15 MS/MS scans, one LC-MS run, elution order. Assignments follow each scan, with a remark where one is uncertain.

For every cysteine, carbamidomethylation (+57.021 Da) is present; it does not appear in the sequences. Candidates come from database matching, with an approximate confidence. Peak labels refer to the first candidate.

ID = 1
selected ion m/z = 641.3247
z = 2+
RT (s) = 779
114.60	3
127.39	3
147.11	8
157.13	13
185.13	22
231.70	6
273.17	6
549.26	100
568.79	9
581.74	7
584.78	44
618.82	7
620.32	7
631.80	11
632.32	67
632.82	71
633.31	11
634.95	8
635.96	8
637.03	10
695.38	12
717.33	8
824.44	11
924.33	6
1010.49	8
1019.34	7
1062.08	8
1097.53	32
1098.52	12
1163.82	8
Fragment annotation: 147.11 (y1 +K), 695.38 (y5), 824.44 (y6 +E), 1010.49 (y8 +GE), 1097.53 (y9 +S), 549.26 (y9²⁺), 584.78 (y10²⁺ +A), 185.13 (b2 +IA), 157.13 (a2), 632.32 (parent-H2O²⁺), 632.82 (parent-NH3²⁺)
ID: IASGEEQTYRK, 0.99

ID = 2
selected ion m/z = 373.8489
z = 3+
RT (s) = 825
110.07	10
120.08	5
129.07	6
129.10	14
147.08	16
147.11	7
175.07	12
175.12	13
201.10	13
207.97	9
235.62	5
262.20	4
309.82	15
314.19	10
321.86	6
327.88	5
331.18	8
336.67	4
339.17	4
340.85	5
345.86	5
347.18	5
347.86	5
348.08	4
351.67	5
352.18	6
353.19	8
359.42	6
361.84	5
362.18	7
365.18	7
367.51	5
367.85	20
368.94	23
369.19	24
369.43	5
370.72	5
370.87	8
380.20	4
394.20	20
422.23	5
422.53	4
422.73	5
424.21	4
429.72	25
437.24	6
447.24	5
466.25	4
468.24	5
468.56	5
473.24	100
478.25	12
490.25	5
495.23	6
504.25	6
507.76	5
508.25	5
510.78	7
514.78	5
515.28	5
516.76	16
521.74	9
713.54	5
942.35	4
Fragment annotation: 175.12 (y1 +R), 314.19 (y6²⁺), 394.20 (y7²⁺ +C), 429.72 (y8²⁺ +A), 473.24 (y9²⁺ +S), 516.76 (y10²⁺ +S), 175.07 (b2 +SS), 507.76 (y10-H2O²⁺), 508.25 (y10-NH3²⁺), 147.08 (a2), 367.85 (parent-H2O³⁺)
ID: SSSACPGARAR, 0.99

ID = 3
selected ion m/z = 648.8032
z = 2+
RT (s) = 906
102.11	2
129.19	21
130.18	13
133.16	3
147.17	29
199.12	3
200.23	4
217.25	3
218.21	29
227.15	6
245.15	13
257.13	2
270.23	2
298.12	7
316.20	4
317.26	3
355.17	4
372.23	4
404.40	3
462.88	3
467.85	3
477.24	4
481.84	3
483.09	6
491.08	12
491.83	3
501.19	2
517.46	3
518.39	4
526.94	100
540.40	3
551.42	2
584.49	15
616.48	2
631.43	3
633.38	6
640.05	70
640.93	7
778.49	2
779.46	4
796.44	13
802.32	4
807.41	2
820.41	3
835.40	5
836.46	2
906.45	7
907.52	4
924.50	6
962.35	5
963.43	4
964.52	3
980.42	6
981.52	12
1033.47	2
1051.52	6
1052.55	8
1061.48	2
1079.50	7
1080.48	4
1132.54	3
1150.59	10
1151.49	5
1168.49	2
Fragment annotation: 501.19 (b5)
ID: EDAGQYRCVAK, 0.60

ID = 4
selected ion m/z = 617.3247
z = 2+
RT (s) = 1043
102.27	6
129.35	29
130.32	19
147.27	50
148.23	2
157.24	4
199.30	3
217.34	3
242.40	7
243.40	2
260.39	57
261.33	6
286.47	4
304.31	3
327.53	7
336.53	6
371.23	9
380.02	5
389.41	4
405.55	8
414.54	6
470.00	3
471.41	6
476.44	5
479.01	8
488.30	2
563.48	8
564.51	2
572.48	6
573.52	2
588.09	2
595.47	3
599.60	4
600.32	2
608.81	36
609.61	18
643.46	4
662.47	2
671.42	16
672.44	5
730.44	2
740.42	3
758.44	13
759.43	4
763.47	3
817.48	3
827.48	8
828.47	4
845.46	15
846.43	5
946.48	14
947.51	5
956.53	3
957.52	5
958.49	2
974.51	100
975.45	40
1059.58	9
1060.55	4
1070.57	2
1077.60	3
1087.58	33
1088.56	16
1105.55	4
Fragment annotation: 371.23 (y3-H2O), 608.81 (parent-NH3²⁺)
ID: RGQETVSSELK, 0.60

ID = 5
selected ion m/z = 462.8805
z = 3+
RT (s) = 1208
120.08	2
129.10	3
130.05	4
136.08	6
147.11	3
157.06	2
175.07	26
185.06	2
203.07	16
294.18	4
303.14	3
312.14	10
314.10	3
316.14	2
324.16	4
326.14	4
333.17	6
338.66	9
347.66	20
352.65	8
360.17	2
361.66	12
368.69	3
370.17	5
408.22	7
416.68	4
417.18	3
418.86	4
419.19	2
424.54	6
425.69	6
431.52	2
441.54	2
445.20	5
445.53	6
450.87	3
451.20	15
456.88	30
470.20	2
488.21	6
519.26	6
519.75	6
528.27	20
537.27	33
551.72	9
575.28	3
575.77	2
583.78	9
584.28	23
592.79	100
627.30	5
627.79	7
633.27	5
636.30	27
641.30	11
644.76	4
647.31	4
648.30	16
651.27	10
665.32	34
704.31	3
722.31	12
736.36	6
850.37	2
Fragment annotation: 147.11 (y1 +K), 294.18 (y2 +F), 408.22 (y3 +N), 537.27 (y4 +E), 665.32 (y5 +Q), 333.17 (y5²⁺), 736.36 (y6 +A), 368.69 (y6²⁺), 528.27 (y8²⁺ +RY), 592.79 (y9²⁺ +E), 636.30 (y10²⁺ +S), 424.54 (y10³⁺), 203.07 (b2 +DS), 488.21 (b4 +ER), 651.27 (b5 +Y), 326.14 (b5²⁺), 722.31 (b6 +A), 361.66 (b6²⁺), 850.37 (b7 +Q), 425.69 (b7²⁺), 129.10 (y1-H2O), 519.26 (y4-H2O), 647.31 (y5-H2O), 648.30 (y5-NH3), 324.16 (y5-H2O²⁺), 360.17 (y6-NH3²⁺), 519.75 (y8-NH3²⁺), 583.78 (y9-H2O²⁺), 584.28 (y9-NH3²⁺), 627.30 (y10-H2O²⁺), 627.79 (y10-NH3²⁺), 185.06 (b2-H2O), 314.10 (b3-H2O), 470.20 (b4-H2O), 633.27 (b5-H2O), 704.31 (b6-H2O), 352.65 (b6-H2O²⁺), 416.68 (b7-H2O²⁺), 417.18 (b7-NH3²⁺), 175.07 (a2), 456.88 (parent-H2O³⁺), 120.08 (Imm-F), 136.08 (Imm-Y)
ID: DSERYAQENFK, 0.99

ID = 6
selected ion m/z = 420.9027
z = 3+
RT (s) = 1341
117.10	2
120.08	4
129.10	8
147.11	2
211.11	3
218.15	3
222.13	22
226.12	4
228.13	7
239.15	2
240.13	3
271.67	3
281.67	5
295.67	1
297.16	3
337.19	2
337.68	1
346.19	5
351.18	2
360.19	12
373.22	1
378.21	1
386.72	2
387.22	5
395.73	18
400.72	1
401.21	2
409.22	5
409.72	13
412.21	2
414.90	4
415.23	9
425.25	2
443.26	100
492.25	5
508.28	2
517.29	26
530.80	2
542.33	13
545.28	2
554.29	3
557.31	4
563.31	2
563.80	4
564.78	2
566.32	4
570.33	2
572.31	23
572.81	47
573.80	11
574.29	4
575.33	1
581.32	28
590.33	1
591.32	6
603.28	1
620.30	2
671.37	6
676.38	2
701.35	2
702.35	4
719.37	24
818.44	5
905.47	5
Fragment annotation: 147.11 (y1 +K), 218.15 (y2 +A), 542.33 (y5 +VPQ), 271.67 (y5²⁺), 671.37 (y6 +E), 905.47 (y8 +SF), 517.29 (y9²⁺ +K), 581.32 (y10²⁺ +Q), 228.13 (b2 +VQ), 443.26 (b4 +KS), 222.13 (b4²⁺), 590.33 (b5 +F), 295.67 (b5²⁺), 719.37 (b6 +E), 360.19 (b6²⁺), 818.44 (b7 +V), 409.72 (b7²⁺), 129.10 (y1-H2O), 508.28 (y9-H2O²⁺), 572.81 (y10-NH3²⁺), 211.11 (b2-NH3), 425.25 (b4-H2O), 702.35 (b6-NH3), 351.18 (b6-H2O²⁺), 400.72 (b7-H2O²⁺), 401.21 (b7-NH3²⁺), 414.90 (parent-H2O³⁺), 415.23 (parent-NH3³⁺), 226.12 (internal PQ), 297.16 (internal PQA), 492.25 (internal KSFE), 120.08 (Imm-F)
ID: VQKSFEVPQAK, 0.99

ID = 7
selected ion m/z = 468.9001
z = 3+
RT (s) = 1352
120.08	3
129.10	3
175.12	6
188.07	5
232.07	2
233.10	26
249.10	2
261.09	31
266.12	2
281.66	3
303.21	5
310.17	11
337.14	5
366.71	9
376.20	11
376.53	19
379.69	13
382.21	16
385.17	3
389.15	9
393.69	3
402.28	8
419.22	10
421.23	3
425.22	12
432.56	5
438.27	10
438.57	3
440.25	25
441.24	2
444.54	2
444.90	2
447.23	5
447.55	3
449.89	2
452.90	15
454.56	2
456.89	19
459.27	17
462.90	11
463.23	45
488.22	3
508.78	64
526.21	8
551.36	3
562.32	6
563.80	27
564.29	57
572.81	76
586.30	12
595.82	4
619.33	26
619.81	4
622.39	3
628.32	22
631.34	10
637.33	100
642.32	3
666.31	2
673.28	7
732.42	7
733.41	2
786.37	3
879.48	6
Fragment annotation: 175.12 (y1 +R), 303.21 (y2 +K), 402.28 (y3 +V), 562.32 (y4 +C), 281.66 (y4²⁺), 619.33 (y5 +G), 310.17 (y5²⁺), 732.42 (y6 +L), 366.71 (y6²⁺), 879.48 (y7 +F), 440.25 (y7²⁺), 508.78 (y8²⁺ +H), 572.81 (y9²⁺ +Q), 382.21 (y9³⁺), 637.33 (y10²⁺ +E), 425.22 (y10³⁺), 261.09 (b2 +ME), 389.15 (b3 +Q), 526.21 (b4 +H), 673.28 (b5 +F), 337.14 (b5²⁺), 393.69 (b6²⁺ +L), 564.29 (y9-NH3²⁺), 628.32 (y10-H2O²⁺), 385.17 (b6-NH3²⁺), 233.10 (a2), 462.90 (parent-H2O³⁺), 463.23 (parent-NH3³⁺), 266.12 (internal QH), 120.08 (Imm-F)
ID: MEQHFLGCVKR, 0.99

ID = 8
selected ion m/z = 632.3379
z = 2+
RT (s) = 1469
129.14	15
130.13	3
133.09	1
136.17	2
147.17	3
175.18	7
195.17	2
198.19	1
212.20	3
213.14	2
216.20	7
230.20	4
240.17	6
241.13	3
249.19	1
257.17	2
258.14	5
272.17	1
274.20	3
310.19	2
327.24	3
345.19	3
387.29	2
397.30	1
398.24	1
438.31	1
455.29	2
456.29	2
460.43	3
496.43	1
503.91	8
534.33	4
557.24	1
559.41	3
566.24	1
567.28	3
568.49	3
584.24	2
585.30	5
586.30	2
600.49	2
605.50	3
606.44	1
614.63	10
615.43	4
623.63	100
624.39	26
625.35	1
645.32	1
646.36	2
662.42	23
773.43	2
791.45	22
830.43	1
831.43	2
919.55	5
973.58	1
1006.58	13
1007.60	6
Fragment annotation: 791.45 (y7), 919.55 (y8 +K), 1006.58 (y9 +S), 257.17 (y2-NH3), 773.43 (y7-H2O)
ID: QESKEGAFIVR, 0.90

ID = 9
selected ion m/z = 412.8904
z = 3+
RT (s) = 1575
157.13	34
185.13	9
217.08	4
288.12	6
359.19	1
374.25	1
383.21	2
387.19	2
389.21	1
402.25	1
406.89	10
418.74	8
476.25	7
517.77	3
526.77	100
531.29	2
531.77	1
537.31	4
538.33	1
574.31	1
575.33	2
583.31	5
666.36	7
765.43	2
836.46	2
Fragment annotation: 374.25 (y3 +ARK), 537.31 (y4 +Y), 666.36 (y5 +E), 765.43 (y6 +V), 383.21 (y6²⁺), 836.46 (y7 +A), 418.74 (y7²⁺), 476.25 (y8²⁺ +D), 526.77 (y9²⁺ +T), 583.31 (y10²⁺ +I), 389.21 (y10³⁺), 185.13 (b2 +AI), 517.77 (y9-H2O²⁺), 574.31 (y10-H2O²⁺), 157.13 (a2), 406.89 (parent-H2O³⁺), 217.08 (internal TD), 288.12 (internal TDA), 387.19 (internal TDAV)
ID: AITDAVEYARK, 0.99

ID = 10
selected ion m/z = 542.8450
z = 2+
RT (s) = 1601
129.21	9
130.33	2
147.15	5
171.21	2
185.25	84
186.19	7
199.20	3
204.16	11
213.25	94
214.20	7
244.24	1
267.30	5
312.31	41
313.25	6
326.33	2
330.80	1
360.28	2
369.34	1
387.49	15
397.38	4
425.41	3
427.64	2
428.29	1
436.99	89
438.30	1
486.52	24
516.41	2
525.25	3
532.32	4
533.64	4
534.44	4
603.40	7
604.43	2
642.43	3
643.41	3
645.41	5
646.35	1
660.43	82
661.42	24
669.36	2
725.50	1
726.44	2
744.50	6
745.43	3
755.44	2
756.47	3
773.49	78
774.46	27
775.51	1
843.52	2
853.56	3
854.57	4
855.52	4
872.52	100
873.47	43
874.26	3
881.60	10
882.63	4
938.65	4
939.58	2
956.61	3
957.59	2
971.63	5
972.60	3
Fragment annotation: 872.52 (y9), 755.44 (y8-H2O)
ID: LVVLGSRGVGK, 0.60

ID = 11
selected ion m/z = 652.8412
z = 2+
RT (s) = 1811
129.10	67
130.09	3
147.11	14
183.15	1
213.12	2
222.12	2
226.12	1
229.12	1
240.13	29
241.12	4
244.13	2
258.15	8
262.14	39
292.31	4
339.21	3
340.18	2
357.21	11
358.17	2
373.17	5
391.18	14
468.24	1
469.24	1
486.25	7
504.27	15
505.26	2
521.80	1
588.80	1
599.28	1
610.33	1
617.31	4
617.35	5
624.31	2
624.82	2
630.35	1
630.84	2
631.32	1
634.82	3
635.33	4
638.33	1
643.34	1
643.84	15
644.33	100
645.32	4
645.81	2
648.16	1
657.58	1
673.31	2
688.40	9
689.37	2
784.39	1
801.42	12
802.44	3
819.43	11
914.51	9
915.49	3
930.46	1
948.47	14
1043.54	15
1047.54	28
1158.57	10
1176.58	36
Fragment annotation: 147.11 (y1 +K), 262.14 (y2 +D), 391.18 (y3 +E), 504.27 (y4 +I), 617.35 (y5 +I), 819.43 (y7 +MA), 948.47 (y8 +E), 1047.54 (y9 +V), 1176.58 (y10 +E), 588.80 (y10²⁺), 258.15 (b2 +KE), 357.21 (b3 +V), 486.25 (b4 +E), 801.42 (b7 +MAI), 914.51 (b8 +I), 1043.54 (b9 +E), 1158.57 (b10 +D), 129.10 (y1-H2O), 130.09 (y1-NH3), 244.13 (y2-H2O), 373.17 (y3-H2O), 930.46 (y8-H2O), 240.13 (b2-H2O), 241.12 (b2-NH3), 339.21 (b3-H2O), 340.18 (b3-NH3), 468.24 (b4-H2O), 784.39 (b7-NH3), 643.84 (parent-H2O²⁺), 644.33 (parent-NH3²⁺), 229.12 (internal EV)
ID: KEVEMAIIEDK, 0.99

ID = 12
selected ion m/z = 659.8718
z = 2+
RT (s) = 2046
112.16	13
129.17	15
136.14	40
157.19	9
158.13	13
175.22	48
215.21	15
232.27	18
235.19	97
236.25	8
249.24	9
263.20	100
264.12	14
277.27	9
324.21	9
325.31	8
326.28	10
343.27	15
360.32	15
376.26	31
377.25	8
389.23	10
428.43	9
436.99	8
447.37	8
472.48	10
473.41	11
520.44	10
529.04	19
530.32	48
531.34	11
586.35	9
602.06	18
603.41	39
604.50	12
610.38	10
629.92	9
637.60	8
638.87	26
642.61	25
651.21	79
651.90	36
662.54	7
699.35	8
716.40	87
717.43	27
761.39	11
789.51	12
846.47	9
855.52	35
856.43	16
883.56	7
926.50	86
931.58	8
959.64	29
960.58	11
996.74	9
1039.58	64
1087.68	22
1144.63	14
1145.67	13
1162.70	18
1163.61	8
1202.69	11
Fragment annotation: 716.40 (y6), 846.47 (b7), 1144.63 (b10 +IQG), 699.35 (y6-NH3), 926.50 (y8-NH3), 1039.58 (y9-NH3)
ID: VYLARWGIQGR, 0.90

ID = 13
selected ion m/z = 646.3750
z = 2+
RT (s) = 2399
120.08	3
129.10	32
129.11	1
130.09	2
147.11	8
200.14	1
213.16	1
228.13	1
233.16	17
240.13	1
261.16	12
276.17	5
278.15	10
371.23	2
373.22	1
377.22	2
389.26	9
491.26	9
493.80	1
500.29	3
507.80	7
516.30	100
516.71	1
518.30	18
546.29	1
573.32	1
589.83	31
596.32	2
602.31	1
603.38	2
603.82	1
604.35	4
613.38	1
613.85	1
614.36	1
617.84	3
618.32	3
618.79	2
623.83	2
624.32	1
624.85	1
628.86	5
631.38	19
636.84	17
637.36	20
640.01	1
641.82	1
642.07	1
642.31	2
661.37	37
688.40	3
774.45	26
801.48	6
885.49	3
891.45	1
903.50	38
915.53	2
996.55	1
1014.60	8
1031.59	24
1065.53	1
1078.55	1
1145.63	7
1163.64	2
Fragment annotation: 147.11 (y1 +K), 278.15 (y2 +M), 377.22 (y3 +V), 491.26 (y4 +N), 604.35 (y5 +I), 661.37 (y6 +G), 774.45 (y7 +L), 903.50 (y8 +E), 1031.59 (y9 +K), 516.30 (y9²⁺), 589.83 (y10²⁺ +F), 261.16 (b2 +LF), 389.26 (b3 +K), 518.30 (b4 +E), 631.38 (b5 +L), 688.40 (b6 +G), 801.48 (b7 +I), 915.53 (b8 +N), 1014.60 (b9 +V), 507.80 (b9²⁺), 1145.63 (b10 +M), 573.32 (b10²⁺), 129.10 (y1-H2O), 130.09 (y1-NH3), 885.49 (y8-H2O), 500.29 (b4-H2O), 613.38 (b5-H2O), 614.36 (b5-NH3), 233.16 (a2), 603.38 (a5), 200.14 (internal IN-CO), 228.13 (internal IN), 276.17 (internal FK), 371.23 (internal KEL), 120.08 (Imm-F)
ID: LFKELGINVMK, 0.99

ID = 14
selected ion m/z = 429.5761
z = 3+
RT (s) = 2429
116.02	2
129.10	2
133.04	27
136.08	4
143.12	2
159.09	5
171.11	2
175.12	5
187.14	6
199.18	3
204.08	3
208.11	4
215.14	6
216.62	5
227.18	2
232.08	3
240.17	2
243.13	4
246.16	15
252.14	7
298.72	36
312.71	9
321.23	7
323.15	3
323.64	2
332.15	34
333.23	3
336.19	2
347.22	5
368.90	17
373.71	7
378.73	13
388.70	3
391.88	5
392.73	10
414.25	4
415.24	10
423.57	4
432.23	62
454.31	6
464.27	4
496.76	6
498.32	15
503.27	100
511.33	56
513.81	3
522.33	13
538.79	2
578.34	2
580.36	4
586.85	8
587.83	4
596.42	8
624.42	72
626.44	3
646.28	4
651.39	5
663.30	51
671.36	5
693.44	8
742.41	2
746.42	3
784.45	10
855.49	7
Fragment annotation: 175.12 (y1 +R), 246.16 (y2 +A), 432.23 (y3 +W), 216.62 (y3²⁺), 503.27 (y4 +A), 252.14 (y4²⁺), 663.30 (y5 +C), 332.15 (y5²⁺), 388.70 (y6²⁺ +L), 454.31 (b4), 511.33 (b5 +G), 624.42 (b6 +L), 312.71 (b6²⁺), 784.45 (b7 +C), 392.73 (b7²⁺), 855.49 (b8 +A), 208.11 (y3-NH3²⁺), 646.28 (y5-NH3), 323.64 (y5-NH3²⁺), 596.42 (a6), 423.57 (parent-H2O³⁺), 143.12 (internal LG-CO), 171.11 (internal LG), 199.18 (internal LL-CO), 204.08 (internal CA-CO), 227.18 (internal LL), 232.08 (internal CA), 133.04 (Imm-C(cam)), 159.09 (Imm-W)
ID: ARLLGLCAWAR, 0.99

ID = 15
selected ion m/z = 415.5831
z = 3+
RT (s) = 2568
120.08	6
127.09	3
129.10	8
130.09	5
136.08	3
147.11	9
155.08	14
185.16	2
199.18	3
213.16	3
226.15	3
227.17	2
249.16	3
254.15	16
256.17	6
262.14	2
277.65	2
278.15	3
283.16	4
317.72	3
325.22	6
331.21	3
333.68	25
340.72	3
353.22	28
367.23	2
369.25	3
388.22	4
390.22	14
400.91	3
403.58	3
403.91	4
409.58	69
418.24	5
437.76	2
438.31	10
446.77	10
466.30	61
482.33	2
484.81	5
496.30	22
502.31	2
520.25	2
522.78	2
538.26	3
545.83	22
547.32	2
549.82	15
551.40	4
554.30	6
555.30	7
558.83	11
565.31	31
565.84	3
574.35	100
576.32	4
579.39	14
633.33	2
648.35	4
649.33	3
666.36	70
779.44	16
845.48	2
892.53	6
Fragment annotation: 147.11 (y1 +K), 262.14 (y2 +D), 418.24 (y3 +R), 565.31 (y4 +F), 283.16 (y4²⁺), 666.36 (y5 +T), 333.68 (y5²⁺), 779.44 (y6 +L), 390.22 (y6²⁺), 892.53 (y7 +L), 446.77 (y7²⁺), 496.30 (y8²⁺ +V), 545.83 (y9²⁺ +V), 574.35 (y10²⁺ +G), 155.08 (b2 +PG), 254.15 (b3 +V), 353.22 (b4 +V), 466.30 (b5 +L), 579.39 (b6 +L), 549.82 (b10²⁺), 129.10 (y1-H2O), 130.09 (y1-NH3), 648.35 (y5-H2O), 649.33 (y5-NH3), 437.76 (y7-H2O²⁺), 127.09 (a2), 226.15 (a3), 325.22 (a4), 438.31 (a5), 551.40 (a6), 409.58 (parent-H2O³⁺), 185.16 (internal VL-CO), 199.18 (internal LL-CO), 213.16 (internal VL), 227.17 (internal LL), 256.17 (internal GVV), 369.25 (internal GVVL), 520.25 (internal TFRD), 120.08 (Imm-F)
ID: PGVVLLTFRDK, 0.99

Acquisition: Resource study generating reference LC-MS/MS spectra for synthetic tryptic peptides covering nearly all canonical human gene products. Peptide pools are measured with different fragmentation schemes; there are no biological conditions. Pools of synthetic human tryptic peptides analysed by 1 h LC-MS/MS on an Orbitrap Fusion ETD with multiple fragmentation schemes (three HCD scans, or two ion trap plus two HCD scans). Conditions of this sample: run type: standard. Note that fragmentation was by HCD. The peptides are synthetic standards.